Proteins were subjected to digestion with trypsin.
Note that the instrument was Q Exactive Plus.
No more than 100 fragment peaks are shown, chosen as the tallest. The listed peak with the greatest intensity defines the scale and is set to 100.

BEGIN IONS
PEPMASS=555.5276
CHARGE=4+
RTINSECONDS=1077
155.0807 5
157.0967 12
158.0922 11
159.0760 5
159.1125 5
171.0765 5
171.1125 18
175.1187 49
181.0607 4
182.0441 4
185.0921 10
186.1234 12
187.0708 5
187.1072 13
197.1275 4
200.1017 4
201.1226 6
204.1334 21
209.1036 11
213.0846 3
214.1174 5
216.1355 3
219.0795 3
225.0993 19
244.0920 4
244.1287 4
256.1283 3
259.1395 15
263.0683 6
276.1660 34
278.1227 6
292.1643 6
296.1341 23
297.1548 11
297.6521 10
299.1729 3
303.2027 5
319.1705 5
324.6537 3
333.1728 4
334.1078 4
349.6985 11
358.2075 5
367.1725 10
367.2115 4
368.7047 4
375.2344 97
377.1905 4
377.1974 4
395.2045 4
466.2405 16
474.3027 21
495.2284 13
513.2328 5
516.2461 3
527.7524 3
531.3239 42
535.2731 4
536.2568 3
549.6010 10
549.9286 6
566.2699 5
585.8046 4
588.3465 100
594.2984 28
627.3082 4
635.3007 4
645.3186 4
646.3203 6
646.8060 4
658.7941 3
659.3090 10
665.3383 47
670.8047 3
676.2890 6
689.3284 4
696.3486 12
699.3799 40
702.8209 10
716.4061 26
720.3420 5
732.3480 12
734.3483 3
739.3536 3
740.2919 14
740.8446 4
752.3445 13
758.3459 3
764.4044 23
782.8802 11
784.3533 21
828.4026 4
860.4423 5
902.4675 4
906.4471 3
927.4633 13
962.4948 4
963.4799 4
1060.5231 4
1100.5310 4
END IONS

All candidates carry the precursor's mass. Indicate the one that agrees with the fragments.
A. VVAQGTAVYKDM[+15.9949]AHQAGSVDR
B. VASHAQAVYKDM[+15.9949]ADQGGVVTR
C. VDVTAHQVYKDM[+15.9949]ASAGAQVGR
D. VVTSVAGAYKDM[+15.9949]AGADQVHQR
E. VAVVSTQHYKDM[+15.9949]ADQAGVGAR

Answer: B (VASHAQAVYKDM[+15.9949]ADQGGVVTR). In terms of matched b and y ions, the counts are 2 for A, 22 for B, 3 for C, 2 for D and 3 for E.

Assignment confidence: 99%
Peak annotations: y1+ at 175.12, y2+ at 276.17, y3+ at 375.23, y4+ at 474.30, y5+ at 531.32, y6+ at 588.35, y7+ at 716.41, y9+ at 902.47, y12++ at 646.81, y20++ at 1060.52, b2+ at 171.11, b4+ at 395.20, b5+ at 466.24, b6+ at 594.30, b6++ at 297.65, b7+ at 665.34, b7++ at 333.17, b8+ at 764.40, b9+ at 927.46, b11++ at 585.80, b12++ at 659.31, b14++ at 752.34, y1-NH3+ at 158.09, y2-NH3+ at 259.14, y3-NH3+ at 358.21, y7-NH3+ at 699.38, y7-H2O++ at 349.70, y10-H2O++ at 516.25, y11-CH4SO+ at 1100.53, b4-H2O+ at 377.19, b7-NH3++ at 324.65, internal GV at 157.10, internal AS at 159.08, internal AD at 187.07, internal AQ at 200.10, internal VT at 201.12, internal HA at 209.10, internal GGV at 214.12, internal KD-CO at 216.14, internal M[+15.9949]A at 219.08, internal SH at 225.10, internal DQ at 244.09, internal KD at 244.13, internal DM[+15.9949] at 263.07, internal ASH-H2O at 278.12, internal YK at 292.16, internal ASH at 296.13, internal QAV at 299.17, internal DM[+15.9949]A at 334.11, internal ASHA at 367.17